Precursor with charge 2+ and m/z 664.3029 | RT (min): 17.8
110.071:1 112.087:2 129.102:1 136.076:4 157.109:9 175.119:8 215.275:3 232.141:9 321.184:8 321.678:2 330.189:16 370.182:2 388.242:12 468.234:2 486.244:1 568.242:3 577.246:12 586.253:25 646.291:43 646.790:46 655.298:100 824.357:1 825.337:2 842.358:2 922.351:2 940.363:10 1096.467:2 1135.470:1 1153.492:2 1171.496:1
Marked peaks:
- p-H2O++, 655.298
- y5++, 330.189
- y3, 388.242
- b10++, 577.246
- b8, 940.363
- y1-H2O, 157.109
- y2, 232.141
- y1, 175.119
- y5-H2O++, 321.184
- imm Y, 136.076
- b10-H2O++, 568.242
- y5-NH3++, 321.678
- imm R-NH3, 112.087
- b7, 825.337
- b8-H2O, 922.351
- b10, 1153.492
- b9, 1096.467
- y4-NH3, 486.244
- b10-H2O, 1135.470
Sequence: (ac)-SSYSSDRDRGR
Certainty: 0.99
Other candidates: none close
Backbone bonds with an ion: 5 of 10; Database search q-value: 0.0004; Stretches of unproven order: S1-D6

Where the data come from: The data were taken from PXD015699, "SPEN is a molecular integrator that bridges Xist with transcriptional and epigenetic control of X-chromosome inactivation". The sample material stems from Mus musculus. Conditions of this sample: material: nuclear extract; extract: GFP-trap immunoprecipitate. Digest: trypsin. Setup: Q Exactive HF-X, HCD.